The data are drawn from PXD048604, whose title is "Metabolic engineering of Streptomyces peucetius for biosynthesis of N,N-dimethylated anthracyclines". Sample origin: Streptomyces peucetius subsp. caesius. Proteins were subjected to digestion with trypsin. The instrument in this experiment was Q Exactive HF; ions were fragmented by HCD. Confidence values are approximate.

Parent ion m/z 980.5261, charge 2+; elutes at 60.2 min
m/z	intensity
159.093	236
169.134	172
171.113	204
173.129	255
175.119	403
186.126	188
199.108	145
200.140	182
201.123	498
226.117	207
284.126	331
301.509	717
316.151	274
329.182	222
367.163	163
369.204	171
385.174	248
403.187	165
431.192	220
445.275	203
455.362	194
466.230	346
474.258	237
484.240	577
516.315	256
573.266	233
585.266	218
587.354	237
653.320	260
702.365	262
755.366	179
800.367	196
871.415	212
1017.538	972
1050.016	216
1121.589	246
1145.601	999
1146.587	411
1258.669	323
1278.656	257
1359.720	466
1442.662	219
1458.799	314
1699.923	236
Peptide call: SIDSVVTLGAPFADAAVQAK
Conf.: very strong, 99%
Could also be: none found
Mods: none
Formula: C87H142N22O29
Error: +3.2 ppm
Intensity explained: 55%
Cleavages seen: 12 of 19
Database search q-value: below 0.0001
Residues the ladder does not order: S1-I2, G9-A10, P11-A13, V17-K20
Peak labels: internal-LG (171.113) | a2 (173.129) | y2-H2O (200.140) | b2 (201.123) | internal-GAP (226.117) | b3 (316.151) | y3-NH3 (329.182) | b4-H2O (385.174) | b4 (403.187) | internal-PFAD (431.192) | y4 (445.275) | b5-H2O (484.240) | y5 (516.315) | internal-PFADAA (573.266) | y6 (587.354) | b7 (702.365) | y10 (1017.538) | y12 (1145.601) | b13 (1258.669) | y14 (1359.720) | y15 (1458.799)